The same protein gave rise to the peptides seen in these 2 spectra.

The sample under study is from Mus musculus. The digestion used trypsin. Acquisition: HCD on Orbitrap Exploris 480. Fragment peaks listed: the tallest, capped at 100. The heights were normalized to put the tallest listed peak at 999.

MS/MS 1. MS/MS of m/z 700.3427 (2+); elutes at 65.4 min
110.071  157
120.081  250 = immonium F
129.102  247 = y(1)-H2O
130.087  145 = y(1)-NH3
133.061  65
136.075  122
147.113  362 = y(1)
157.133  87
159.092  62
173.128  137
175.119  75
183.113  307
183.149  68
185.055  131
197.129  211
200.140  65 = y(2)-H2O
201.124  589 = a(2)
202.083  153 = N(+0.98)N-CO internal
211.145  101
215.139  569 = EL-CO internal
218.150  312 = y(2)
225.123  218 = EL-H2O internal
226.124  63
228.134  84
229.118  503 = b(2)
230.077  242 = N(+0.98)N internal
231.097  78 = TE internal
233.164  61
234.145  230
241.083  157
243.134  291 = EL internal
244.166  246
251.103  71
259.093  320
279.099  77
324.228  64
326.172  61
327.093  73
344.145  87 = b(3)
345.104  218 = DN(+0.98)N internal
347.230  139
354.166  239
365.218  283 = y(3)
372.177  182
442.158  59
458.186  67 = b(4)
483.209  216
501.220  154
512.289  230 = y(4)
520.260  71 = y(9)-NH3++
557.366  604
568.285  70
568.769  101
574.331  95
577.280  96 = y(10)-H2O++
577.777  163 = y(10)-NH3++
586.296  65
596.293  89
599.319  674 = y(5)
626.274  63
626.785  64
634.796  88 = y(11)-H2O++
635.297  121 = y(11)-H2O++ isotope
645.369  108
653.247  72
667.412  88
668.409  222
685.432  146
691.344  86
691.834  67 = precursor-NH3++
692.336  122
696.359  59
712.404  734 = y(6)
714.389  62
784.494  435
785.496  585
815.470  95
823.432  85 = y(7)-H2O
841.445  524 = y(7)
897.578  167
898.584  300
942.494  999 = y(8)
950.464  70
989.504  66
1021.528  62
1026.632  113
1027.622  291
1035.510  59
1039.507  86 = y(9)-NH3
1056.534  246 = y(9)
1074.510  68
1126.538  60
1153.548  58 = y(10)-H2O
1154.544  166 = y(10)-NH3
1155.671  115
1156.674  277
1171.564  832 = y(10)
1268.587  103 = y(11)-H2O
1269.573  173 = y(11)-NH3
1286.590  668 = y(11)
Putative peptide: LDN(+0.98)NTELSFFAK - 0.98

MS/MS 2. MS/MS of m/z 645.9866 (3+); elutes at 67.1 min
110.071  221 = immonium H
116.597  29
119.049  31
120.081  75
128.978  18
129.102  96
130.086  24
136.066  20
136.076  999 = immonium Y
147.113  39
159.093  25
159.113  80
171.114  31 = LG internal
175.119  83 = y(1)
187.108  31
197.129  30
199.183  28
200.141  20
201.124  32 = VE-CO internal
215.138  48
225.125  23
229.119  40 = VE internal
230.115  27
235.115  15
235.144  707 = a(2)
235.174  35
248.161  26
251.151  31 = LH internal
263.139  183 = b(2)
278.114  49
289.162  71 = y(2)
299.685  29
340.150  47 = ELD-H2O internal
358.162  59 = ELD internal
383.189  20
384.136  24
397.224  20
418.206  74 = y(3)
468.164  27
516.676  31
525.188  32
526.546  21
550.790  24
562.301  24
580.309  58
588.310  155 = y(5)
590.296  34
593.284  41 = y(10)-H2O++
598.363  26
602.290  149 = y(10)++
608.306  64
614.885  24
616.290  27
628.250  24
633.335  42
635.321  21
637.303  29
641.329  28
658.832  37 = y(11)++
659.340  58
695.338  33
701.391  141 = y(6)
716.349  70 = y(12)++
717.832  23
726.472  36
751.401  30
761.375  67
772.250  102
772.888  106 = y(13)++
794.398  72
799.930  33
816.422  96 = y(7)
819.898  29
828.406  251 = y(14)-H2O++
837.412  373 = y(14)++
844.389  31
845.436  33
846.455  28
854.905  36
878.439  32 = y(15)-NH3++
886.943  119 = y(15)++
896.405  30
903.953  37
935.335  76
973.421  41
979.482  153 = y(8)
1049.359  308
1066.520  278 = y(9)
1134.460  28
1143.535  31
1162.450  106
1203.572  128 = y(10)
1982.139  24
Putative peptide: YVELDLHSYDLGIENR - 0.99

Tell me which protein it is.
Isocitrate dehydrogenase [NADP] cytoplasmic (Idh1, O88844).

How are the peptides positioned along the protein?
YVELDLHSYDLGIENR (34-49), LDNNTELSFFAK (346-357).

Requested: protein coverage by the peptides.
7%, that is 28 of 414 residues.